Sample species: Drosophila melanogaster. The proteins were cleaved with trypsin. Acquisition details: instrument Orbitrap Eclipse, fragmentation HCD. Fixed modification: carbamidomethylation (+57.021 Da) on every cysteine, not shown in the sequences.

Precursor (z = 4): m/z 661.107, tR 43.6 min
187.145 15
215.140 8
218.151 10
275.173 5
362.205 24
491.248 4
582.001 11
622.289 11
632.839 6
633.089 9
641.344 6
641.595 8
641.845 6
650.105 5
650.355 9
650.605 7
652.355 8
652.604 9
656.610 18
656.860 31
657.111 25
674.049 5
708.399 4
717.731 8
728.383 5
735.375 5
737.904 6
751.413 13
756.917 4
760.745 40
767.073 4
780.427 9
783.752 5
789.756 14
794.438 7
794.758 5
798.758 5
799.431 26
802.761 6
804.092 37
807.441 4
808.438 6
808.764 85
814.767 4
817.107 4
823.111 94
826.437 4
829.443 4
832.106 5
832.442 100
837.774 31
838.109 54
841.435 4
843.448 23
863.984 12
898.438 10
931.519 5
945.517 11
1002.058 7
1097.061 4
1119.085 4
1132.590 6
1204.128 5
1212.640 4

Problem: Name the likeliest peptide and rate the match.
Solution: LTGGLAVRRACYGVLRYIMESGAK, 99%

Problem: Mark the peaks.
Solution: 832.442 b23+++; 808.764 b22+++; 760.745 b20+++; 656.860 prec-H2O++++ iso1; 657.111 prec-H2O++++ iso2; 362.205 y4; 843.448 y23+++; 656.610 prec-H2O++++; 187.145 a2; 789.756 b21+++; 863.984 b16-NH3++; 622.289 y6; 582.001 b16+++; 945.517 b17-NH3++; 218.151 y2; 898.438 y8; 633.089 y23++++ iso1; 717.731 b19+++; 215.140 b2; 1002.058 b18-NH3++; 632.839 y23++++; 737.904 b14++; 275.173 y3; 735.375 y7; 1204.128 b22-NH3++; 674.049 b18+++; 1212.640 b22++; 491.248 y5